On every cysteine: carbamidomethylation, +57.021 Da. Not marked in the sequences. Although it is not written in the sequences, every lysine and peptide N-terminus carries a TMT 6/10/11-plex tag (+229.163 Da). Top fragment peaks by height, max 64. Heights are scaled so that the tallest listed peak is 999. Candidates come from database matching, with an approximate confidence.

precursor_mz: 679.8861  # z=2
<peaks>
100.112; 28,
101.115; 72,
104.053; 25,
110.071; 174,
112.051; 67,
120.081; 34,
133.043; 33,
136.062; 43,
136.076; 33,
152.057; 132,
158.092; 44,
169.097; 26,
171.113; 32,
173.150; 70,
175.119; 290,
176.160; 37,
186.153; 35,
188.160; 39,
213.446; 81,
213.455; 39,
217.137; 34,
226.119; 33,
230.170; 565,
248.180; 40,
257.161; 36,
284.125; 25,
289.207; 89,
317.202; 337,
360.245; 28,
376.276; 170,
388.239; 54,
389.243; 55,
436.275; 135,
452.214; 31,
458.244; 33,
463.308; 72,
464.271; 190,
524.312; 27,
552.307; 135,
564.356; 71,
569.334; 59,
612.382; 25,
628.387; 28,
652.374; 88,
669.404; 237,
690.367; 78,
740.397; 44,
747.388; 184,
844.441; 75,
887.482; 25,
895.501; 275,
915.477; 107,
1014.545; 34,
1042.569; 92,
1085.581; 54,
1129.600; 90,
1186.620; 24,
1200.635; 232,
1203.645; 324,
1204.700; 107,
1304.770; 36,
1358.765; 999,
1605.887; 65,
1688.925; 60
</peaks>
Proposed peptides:
- SFPEGPAVAVR: 99%
Modifications: only the fixed ones | Monoisotopic mass: 1357.7557 Da | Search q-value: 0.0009 | Species: Homo sapiens | Neutral mass: 1357.758 Da | Order taken from the database: P3-E4
Assigned peaks:
<peaks>
100.112; 28 none,
101.115; 72 none,
104.053; 25 none,
110.071; 174 none,
112.051; 67 none,
120.081; 34 Imm-F,
133.043; 33 none,
136.062; 43 none,
136.076; 33 none,
152.057; 132 none,
158.092; 44 y1-NH3,
169.097; 26 none,
171.113; 32 none,
173.150; 70 none,
175.119; 290 y1,
176.160; 37 none,
186.153; 35 none,
188.160; 39 none,
213.446; 81 none,
213.455; 39 none,
217.137; 34 none,
226.119; 33 internal GPA,
230.170; 565 cleaved tag,
248.180; 40 none,
257.161; 36 y2-NH3,
284.125; 25 internal PEG,
289.207; 89 a1,
317.202; 337 b1,
360.245; 28 none,
376.276; 170 none,
388.239; 54 none,
389.243; 55 none,
436.275; 135 a2,
452.214; 31 internal PEGPA,
458.244; 33 none,
463.308; 72 none,
464.271; 190 b2,
524.312; 27 none,
552.307; 135 none,
564.356; 71 none,
569.334; 59 none,
612.382; 25 y6,
628.387; 28 none,
652.374; 88 y7-NH3,
669.404; 237 y7,
690.367; 78 b4,
740.397; 44 none,
747.388; 184 b5,
844.441; 75 b6,
887.482; 25 a7,
895.501; 275 y9,
915.477; 107 b7,
1014.545; 34 b8,
1042.569; 92 y10,
1085.581; 54 b9,
1129.600; 90 none,
1186.620; 24 none,
1200.635; 232 none,
1203.645; 324 none,
1204.700; 107 none,
1304.770; 36 none,
1358.765; 999 prec,
1605.887; 65 none,
1688.925; 60 none
</peaks>

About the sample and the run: The sample material stems from Homo sapiens. Peptides were produced with trypsin as the protease. The peptides were measured on Q Exactive HF-X. Peaks come from MaxQuant's processed lists, in which most multiply charged fragments are given as 1+.